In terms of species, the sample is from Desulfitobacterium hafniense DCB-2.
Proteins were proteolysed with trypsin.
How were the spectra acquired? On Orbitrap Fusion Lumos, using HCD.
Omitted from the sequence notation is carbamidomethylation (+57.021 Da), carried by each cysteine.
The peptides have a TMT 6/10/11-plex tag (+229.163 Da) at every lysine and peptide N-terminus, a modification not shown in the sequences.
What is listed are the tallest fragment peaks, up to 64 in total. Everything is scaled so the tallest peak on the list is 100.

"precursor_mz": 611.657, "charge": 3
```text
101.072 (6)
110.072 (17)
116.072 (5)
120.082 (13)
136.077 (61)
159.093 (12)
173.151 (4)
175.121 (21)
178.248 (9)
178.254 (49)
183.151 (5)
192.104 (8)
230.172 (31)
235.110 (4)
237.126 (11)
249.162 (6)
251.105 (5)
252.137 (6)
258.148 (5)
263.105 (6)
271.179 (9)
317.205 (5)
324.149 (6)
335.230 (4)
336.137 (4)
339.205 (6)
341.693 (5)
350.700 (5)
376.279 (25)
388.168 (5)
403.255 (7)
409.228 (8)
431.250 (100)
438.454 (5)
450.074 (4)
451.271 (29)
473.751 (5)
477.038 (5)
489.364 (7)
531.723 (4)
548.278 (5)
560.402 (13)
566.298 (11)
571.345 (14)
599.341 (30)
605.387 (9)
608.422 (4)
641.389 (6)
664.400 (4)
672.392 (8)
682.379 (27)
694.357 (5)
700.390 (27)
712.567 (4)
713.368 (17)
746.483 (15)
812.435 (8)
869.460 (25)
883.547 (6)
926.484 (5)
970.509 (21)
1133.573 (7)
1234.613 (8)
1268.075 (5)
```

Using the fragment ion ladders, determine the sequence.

A neutral mass of 1831.949 Da follows from the precursor at m/z 611.657 with charge 3+.

Series: y; read from: C-terminus; start: water plus a proton (19.018):
y1 175.121: +156.103 = R
y3 451.271: +276.150 = a gap that fits L/I + Y (order open)
y4 566.298: +115.027 = D
y5 713.368: +147.070 = F
y6 812.435: +99.067 = V
y7 869.460: +57.025 = G
y8 970.509: +101.049 = T
y9 1133.573: +163.064 = Y
y10 1234.613: +101.040 = T
Between the last y ion and the whole peptide (MH+): 598.34 = an unassigned stretch

b fragments, read from the N-terminus, starting with one proton (1.007):
b1 317.205: +316.198 = S with the terminal +229.16
b2 431.250: +114.045 = N
b4 599.341: +168.091 = a gap that fits A + P (order open)
b5 700.390: +101.049 = T

So far the sequence reads SN[gap 168.091]TYTGVFD[gap 276.150]R, with masses in place of the unread parts.

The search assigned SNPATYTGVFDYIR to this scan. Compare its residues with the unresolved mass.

168.091: PA, 168.090 by calculation
276.150: YI, 276.147 by calculation
Whole peptide: calculated 1831.931 Da, measured 1831.949.

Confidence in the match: 99%
Interpreted peaks: 120.082: Imm-F | 136.077: Imm-Y | 175.121: y1 | 230.172: intact tag | 235.110: int. FD-CO | 258.148: int. TGV | 263.105: int. FD | 271.179: y2-NH3 | 317.205: b1 | 403.255: a2 | 431.250: b2 | 451.271: y3 | 566.298: y4 | 571.345: a4 | 599.341: b4 | 672.392: a5 | 682.379: b5-H2O | 700.390: b5 | 713.368: y5 | 812.435: y6 | 869.460: y7 | 970.509: y8 | 1133.573: y9 | 1234.613: y10